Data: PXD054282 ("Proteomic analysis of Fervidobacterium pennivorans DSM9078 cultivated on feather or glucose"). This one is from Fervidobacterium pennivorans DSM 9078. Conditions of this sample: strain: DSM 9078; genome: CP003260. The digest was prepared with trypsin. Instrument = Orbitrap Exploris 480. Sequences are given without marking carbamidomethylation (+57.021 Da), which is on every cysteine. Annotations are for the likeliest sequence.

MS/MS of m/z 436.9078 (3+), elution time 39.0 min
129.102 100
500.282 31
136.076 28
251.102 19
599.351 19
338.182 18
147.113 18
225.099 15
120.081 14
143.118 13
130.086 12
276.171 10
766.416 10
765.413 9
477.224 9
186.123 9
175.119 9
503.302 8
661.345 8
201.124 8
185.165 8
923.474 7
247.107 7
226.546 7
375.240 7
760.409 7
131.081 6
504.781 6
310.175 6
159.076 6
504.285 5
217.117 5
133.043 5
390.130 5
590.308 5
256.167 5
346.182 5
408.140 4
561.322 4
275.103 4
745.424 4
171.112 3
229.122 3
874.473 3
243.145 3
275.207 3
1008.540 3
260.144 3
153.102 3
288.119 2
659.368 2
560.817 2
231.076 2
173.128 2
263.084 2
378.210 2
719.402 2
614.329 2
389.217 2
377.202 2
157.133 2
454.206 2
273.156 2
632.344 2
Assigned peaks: y1 +R 175.119 | y3 +NG 346.182 | y4 +M 477.224 | y5 +L 590.308 | y6 +A 661.345 | y7 +V 760.409 | y8 +Y 923.474 | b2 +IS 201.124 | b7 719.402 | a2 173.128 | Y immonium 136.076
Peptide call: ISGKYVALMNGR (almost certain)
Formula: C57H97N17O16S; Calculated mass: 1307.7020 Da; Precursor error: -0.3 ppm; Intensity explained: 17%; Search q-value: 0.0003; Protein: Purine nucleoside phosphorylase (Ferpe_0172, H9U9Y0)
Looks chimeric with: DYSAELEPMKK (3+, m/z 437.55): y1 147.113 | y2 275.207 | y4 503.302 | y5 632.344 | y6 745.424 | y7 874.473